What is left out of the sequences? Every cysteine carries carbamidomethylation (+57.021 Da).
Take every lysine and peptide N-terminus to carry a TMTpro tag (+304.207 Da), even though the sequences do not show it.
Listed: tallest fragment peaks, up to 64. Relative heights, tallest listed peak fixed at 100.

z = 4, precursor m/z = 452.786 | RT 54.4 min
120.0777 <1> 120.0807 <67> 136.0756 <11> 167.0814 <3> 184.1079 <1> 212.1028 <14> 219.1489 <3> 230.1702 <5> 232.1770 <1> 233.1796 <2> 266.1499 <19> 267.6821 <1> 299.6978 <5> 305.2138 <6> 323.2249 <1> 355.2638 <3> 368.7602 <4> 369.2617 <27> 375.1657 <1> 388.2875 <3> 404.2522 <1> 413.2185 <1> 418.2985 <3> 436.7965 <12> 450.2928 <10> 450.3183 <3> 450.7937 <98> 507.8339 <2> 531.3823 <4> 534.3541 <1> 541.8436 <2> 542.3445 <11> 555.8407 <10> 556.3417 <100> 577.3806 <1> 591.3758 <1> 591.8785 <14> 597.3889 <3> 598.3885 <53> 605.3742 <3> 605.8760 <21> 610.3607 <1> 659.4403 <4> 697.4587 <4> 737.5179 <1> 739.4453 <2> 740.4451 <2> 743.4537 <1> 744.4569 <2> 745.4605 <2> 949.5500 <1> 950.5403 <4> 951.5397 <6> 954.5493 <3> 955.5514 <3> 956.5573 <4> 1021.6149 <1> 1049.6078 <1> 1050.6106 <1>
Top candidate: KYPNVFK - 0.80 / none of these - 0.20
Measured neutral mass: 1807.115 Da
Peak identities: 120.0807: imm. F | 136.0756: imm. Y | 184.1079: PN-28 internal | 212.1028: PN internal | 299.6978: y2(2+) | 305.2138: intact tag | 369.2617: b1(2+) | 375.1657: YPN internal | 450.7937: b2(2+) | 556.3417: b4(2+) | 598.3885: y2 | 605.8760: b5(2+) | 697.4587: y3 | 737.5179: b1

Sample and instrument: The specimen is from Mus musculus. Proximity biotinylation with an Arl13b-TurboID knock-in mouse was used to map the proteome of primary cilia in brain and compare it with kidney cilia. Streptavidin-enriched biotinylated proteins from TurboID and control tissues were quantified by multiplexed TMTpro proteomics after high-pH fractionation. Sample conditions: extract: streptavidin-enriched biotinylated proteins; fraction: fraction 11. Digestion enzyme: trypsin. Fragmentation technique: HCD.